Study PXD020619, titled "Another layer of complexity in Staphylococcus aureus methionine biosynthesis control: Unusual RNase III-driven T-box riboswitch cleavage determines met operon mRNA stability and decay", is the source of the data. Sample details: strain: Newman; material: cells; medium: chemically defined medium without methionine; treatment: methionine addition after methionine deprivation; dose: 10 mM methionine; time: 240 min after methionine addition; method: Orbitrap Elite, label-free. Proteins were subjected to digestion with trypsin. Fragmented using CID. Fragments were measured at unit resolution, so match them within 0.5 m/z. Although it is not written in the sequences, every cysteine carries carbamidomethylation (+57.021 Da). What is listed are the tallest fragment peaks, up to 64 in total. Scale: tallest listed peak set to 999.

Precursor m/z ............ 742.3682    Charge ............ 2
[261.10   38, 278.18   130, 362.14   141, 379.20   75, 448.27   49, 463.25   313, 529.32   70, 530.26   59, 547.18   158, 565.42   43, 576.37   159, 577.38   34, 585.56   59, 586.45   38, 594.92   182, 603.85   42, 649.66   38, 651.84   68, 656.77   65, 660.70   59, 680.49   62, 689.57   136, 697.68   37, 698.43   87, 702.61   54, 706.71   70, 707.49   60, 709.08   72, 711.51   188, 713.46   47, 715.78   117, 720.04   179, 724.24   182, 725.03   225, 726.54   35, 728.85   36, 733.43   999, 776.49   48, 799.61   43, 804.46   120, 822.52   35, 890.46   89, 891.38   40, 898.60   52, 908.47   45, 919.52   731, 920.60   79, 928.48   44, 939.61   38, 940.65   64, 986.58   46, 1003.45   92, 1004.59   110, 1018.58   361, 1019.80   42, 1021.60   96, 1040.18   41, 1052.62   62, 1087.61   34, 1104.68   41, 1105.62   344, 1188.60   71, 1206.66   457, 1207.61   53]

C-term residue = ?
The residue is lysine (K).

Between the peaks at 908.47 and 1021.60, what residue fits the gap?
Gap 113.13: leucine or isoleucine (L/I), residue mass 113.08.

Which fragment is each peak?
463.25 is y_4 | 576.37 is y_5 +I | 689.57 is y_6 +I | 804.46 is y_7 +D | 919.52 is y_8 +D | 1018.58 is y_9 +V | 1105.62 is y_10 +S | 1206.66 is y_11 +T | 603.85 is y_11^2 | 278.18 is b_2 +YN | 379.20 is b_3 +T | 565.42 is b_5 +SV | 908.47 is b_8 +DDI | 1021.60 is b_9 +I | 1087.61 is y_10-18 | 1188.60 is y_11-18 | 594.92 is y_11-18^2 | 261.10 is b_2-17 | 362.14 is b_3-17 | 448.27 is b_4-18 | 547.18 is b_5-18 | 890.46 is b_8-18 | 1003.45 is b_9-18 | 1004.59 is b_9-17 | 1104.68 is b_10-18 | 733.43 is parent-18^2 | 577.38 is y_5 M+1 | 920.60 is y_8 M+1 | 1207.61 is y_11 M+1

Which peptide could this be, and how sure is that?
1. YNTSVDDIITSQK | 99%

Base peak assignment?
Assignment for m/z 733.43: parent-18^2, i.e. the whole peptide after loss of water.

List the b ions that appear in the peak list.
b2, b3, b5, b8 and b9.